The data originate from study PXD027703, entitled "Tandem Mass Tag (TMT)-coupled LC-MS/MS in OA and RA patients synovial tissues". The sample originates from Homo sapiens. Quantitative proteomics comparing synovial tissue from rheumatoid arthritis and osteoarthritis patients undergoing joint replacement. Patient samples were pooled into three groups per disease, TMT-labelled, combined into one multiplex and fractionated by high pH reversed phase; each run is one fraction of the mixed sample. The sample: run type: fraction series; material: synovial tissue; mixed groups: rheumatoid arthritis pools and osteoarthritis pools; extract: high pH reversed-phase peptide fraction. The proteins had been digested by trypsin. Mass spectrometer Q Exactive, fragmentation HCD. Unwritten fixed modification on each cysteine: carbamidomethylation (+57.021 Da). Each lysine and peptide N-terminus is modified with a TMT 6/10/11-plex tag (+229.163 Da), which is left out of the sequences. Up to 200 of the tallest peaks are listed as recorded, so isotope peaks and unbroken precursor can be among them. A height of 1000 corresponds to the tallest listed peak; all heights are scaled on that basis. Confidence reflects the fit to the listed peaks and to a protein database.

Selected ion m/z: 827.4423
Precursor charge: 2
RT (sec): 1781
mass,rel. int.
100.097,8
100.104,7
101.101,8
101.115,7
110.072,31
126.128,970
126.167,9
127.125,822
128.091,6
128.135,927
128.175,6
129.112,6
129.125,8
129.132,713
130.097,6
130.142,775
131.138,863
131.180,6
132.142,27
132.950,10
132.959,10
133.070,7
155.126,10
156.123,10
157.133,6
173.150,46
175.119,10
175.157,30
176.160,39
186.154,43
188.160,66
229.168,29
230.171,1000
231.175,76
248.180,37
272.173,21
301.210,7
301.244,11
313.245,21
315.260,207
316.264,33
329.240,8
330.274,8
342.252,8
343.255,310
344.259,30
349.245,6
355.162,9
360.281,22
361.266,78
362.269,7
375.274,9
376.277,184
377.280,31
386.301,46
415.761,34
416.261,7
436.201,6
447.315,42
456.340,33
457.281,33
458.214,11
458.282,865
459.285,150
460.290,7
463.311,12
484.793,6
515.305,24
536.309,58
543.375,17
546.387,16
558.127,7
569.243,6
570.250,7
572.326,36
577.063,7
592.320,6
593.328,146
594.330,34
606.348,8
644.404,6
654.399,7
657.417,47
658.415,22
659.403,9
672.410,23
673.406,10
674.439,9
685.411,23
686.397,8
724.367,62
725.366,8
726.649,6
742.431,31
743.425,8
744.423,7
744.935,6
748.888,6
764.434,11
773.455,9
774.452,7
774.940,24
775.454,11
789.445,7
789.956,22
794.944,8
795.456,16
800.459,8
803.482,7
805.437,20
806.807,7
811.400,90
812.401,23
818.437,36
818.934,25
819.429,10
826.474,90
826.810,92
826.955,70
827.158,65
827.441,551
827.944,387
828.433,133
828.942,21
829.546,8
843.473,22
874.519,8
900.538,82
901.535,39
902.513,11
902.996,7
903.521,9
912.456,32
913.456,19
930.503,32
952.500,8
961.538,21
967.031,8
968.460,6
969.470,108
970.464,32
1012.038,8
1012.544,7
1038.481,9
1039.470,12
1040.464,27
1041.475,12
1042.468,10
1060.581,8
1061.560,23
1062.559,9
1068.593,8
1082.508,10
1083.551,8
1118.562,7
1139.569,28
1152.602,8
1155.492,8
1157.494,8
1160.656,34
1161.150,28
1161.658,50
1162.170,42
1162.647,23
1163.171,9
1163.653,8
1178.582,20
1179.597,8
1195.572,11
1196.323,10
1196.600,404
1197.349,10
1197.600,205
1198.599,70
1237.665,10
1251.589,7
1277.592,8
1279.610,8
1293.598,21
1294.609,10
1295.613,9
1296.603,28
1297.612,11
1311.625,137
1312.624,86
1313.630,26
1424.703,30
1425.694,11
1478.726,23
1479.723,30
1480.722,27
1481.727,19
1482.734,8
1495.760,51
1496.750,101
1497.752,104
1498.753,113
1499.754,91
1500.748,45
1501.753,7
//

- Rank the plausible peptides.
  LN(deam)GGLGTSMGCK
Match confidence: 0.99

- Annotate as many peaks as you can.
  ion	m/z
reporter	126.128
reporter	127.125
reporter	128.135
reporter	129.125
reporter	129.132
reporter	130.142
reporter	131.138
reporter isotope	132.142
whole tag	230.171
whole tag isotope	231.175
a1	315.260
a1 isotope	316.264
b1	343.255
b1 isotope	344.259
y1	376.277
y1 isotope	377.280
b2	458.282
b2 isotope	459.285
b2 2nd isotope	460.290
b3	515.305
y2	536.309
b4	572.326
y3	593.328
y3 isotope	594.330
a5	657.417
a5 isotope	658.415
b5	685.411
y4	724.367
y4 isotope	725.366
b6	742.431
y5	811.400
y5 isotope	812.401
parent-H2O++	818.437
parent-H2O++ isotope	818.934
parent-H2O++ 2nd isotope	819.429
parent++	827.441
parent++ isotope	827.944
b7	843.473
a8	902.513
a8 isotope	903.521
y6	912.456
y6 isotope	913.456
b8	930.503
y7	969.470
b9	1061.560
b9 isotope	1062.559
y9	1139.569
y10-H2O	1178.582
y10	1196.600
y10 isotope	1197.600
y10 2nd isotope	1198.599
y11	1311.625
y11 isotope	1312.624
y11 2nd isotope	1313.630

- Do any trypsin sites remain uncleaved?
  Missed cleavages: none.

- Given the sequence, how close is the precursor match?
  By calculation the m/z is 827.4389, which means an error of +4.2 ppm.

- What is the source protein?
  UTP--glucose-1-phosphate uridylyltransferase (UGP2, Q16851), residues 113 to 124.